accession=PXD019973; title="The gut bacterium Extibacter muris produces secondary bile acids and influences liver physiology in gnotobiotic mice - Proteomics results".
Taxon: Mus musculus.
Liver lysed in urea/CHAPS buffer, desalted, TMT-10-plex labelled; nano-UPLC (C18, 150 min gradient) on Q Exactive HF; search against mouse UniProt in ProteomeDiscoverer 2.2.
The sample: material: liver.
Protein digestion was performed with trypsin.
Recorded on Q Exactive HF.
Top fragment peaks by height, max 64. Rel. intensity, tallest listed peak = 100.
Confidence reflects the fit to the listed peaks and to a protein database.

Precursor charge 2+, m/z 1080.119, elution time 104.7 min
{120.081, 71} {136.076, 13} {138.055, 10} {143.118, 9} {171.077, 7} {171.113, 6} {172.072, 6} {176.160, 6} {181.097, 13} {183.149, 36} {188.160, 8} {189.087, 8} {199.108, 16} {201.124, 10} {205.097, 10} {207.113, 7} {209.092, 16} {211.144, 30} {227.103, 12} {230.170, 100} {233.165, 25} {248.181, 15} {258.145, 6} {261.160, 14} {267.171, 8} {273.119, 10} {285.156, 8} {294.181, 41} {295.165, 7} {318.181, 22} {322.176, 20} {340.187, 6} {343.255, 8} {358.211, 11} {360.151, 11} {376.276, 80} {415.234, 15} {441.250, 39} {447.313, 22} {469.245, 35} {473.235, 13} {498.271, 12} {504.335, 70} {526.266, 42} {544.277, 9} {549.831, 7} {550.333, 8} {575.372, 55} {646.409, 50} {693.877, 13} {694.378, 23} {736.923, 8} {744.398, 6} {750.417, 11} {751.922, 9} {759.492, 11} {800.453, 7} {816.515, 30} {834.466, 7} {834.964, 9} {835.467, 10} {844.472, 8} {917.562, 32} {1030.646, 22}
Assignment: EPLFGISTGNIITGLAAGAK[+229.1629]
ID confidence: very strong, 99%
Mods: a TMT 6/10/11-plex tag on K20
Elemental formula: C95[13C]4H164N23[15N]O29
Share of listed intensity explained: 75%
Cleavages seen: 13 of 19
Protein: Carbamoyl-phosphate synthase [ammonia], mitochondrial (Cps1, Q8C196)
Protein's organism: Mus musculus
Neutral mass: 2158.223 Da
Assigned peaks: 120.081 immonium F, 143.118 int. GI-CO, 171.077 int. ST-H2O, 171.113 int. GI, 172.072 int. GN, 183.149 int. PL-CO, 189.087 int. ST, 199.108 a2+, 201.124 int. IS, 205.097 int. FG, 209.092 b2-H2O+, 211.144 int. PL, 227.103 b2+, 230.170 whole tag, 233.165 int. LF-CO, 258.145 int. GIS, 261.160 int. LF, 273.119 int. TGN, 285.156 int. GNI, 318.181 int. LFG, 322.176 b3-H2O+, 340.187 b3+, 358.211 int. PLF, 360.151 int. STGN, 376.276 y1+, 415.234 int. PLFG, 447.313 y2+, 469.245 b4-H2O+, 504.335 y3+, 526.266 b5-H2O+, 544.277 b5+, 575.372 y4+, 646.409 y5+, 744.398 b7+, 759.492 y6+, 816.515 y7+, 917.562 y8+, 1030.646 y9+